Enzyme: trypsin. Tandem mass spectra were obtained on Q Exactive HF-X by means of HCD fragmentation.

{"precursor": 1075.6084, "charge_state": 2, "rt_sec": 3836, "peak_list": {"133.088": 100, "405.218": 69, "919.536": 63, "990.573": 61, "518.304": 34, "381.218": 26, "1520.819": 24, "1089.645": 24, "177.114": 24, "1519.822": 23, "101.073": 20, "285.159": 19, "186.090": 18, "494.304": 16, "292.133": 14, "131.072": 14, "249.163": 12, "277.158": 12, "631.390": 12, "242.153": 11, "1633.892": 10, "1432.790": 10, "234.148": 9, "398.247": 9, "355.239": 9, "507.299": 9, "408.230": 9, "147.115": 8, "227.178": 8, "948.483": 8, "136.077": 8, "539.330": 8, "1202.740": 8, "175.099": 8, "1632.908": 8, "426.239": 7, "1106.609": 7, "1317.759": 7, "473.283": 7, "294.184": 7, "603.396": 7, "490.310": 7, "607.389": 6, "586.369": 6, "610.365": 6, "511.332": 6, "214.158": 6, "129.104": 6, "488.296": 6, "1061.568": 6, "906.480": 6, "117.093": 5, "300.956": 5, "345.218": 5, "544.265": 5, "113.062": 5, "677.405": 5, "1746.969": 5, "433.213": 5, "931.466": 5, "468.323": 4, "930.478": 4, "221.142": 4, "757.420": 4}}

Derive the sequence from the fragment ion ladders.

The neutral mass is 2149.202 Da for the 2+ precursor at m/z 1075.6084.

y series, read from the C-terminus, starting from water plus a proton (19.018):
y1 147.115: +128.097 = K
y2 234.148: +87.033 = S
y3 381.218: +147.070 = F
y4 494.304: +113.086 = L/I
y5 607.389: +113.085 = L/I
y? 919.536: +312.147 = an unread stretch
y? 990.573: +71.037 = A
y? 1089.645: +99.072 = V
y? 1202.740: +113.095 = L/I
y? 1317.759: +115.019 = D
y? 1432.790: +115.031 = D
y? 1519.822: +87.032 = S
y? 1632.908: +113.086 = L/I
Delta (MH+ - last y): 517.30 = an unread stretch

b ions read from the N-terminal end; the starting point is a proton (1.007):
b2 277.158: +276.151 = a gap consistent with L/I + Y
b3 405.218: +128.060 = Q
b4 518.304: +113.086 = L/I
b5 631.390: +113.086 = L/I
b? 948.483: +317.093 = an unread stretch
b? 1061.568: +113.085 = L/I

So far the sequence reads <276.151>QLLSDDLVA<312.147>LLFSK, with masses in place of the unread parts. L is written for L/I.

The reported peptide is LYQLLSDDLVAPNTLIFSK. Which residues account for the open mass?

The gap of 276.151 is LY, calculated 276.147.
The gap of 312.147 is PNT, calculated 312.143.
Peptide mass: 2149.167 Da (calculated).

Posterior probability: 99%
Peak identities:
y1	147.115
y2	234.148
y3	381.218
y4	494.304
y5	607.389
y8	919.536
y9	990.573
y10	1089.645
y11	1202.740
y12	1317.759
y13	1432.790
y14	1519.822
y15	1632.908
b2	277.158
b3	405.218
b4	518.304
b5	631.390
b8	948.483
b9	1061.568
y1-H2O	129.104
a2	249.163
a4	490.310
a5	603.396
internal QL-CO	214.158
internal LL	227.178
internal QL	242.153
internal YQ	292.133
internal QLL	355.239
internal PNTL	426.239
internal PNTLI	539.330
imm Q	101.073
imm Y	136.077
y14 iso1	1520.819